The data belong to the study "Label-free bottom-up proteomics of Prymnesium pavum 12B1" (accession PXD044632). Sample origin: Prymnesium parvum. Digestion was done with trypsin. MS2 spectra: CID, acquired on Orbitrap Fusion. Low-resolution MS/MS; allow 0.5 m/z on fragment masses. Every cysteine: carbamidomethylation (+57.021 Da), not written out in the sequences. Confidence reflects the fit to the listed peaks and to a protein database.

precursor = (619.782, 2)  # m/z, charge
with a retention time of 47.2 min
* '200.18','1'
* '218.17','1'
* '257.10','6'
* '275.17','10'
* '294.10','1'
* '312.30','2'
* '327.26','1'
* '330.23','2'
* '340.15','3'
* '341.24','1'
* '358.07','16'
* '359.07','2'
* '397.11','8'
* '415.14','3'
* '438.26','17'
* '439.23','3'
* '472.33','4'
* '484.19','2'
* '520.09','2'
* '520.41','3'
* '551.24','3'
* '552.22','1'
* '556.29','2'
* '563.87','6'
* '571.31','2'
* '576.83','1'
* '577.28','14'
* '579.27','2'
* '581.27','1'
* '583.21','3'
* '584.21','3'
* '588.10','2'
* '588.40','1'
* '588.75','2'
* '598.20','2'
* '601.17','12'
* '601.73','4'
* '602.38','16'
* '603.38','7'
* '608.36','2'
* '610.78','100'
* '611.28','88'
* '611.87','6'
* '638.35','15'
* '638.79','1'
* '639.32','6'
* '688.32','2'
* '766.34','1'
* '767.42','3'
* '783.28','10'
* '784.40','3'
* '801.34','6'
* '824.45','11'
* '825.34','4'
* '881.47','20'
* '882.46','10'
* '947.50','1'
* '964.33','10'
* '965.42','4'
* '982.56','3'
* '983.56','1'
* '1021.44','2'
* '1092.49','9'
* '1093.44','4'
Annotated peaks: y2 +AK = 218.17 | y3 +G = 275.17 | y4 +Y = 438.26 | y5 +I = 551.24 | y6 +S = 638.35 | y7 +E = 767.42 | y8 +G = 824.45 | y9 +G = 881.47 | y10 +T = 982.56 | y11²⁺ +G = 520.41 | y12²⁺ +N = 577.28 | b3 +[Formyl]-GNG = 257.10 | b4 +T = 358.07 | b5 +G = 415.14 | b6 +G = 472.33 | b7 +E = 601.17 | b9 +SI = 801.34 | b10 +Y = 964.33 | b12 +GA = 1092.49 | b4-H2O = 340.15 | b5-H2O = 397.11 | b7-H2O = 583.21 | b7-NH3 = 584.21 | b9-H2O = 783.28 | a4 = 330.23 | p-H2O²⁺ = 610.78 | b4 13C = 359.07 | y4 13C = 439.23 | y5 13C = 552.22 | y8 13C = 825.34 | y9 13C = 882.46 | y10 13C = 983.56 | b12 13C = 1093.44
Rank 1: [Formyl]-GNGTGGESIYGAK
Probability: 85%
Other contenders: none of these (confidence 15%)
Modified residues: formylation on the N-terminus
Chemical formula: C51H79N15O21
Monoisotopic mass: 1237.5575 Da
Share of listed intensity explained: 65%
Bonds covered: 12 of 12
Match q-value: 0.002
Protein: Peptidyl-prolyl cis-trans isomerase (AB1Y20_022362, A0AB34JIL1)
Protein's organism: Prymnesium parvum
Stretches of unproven order: none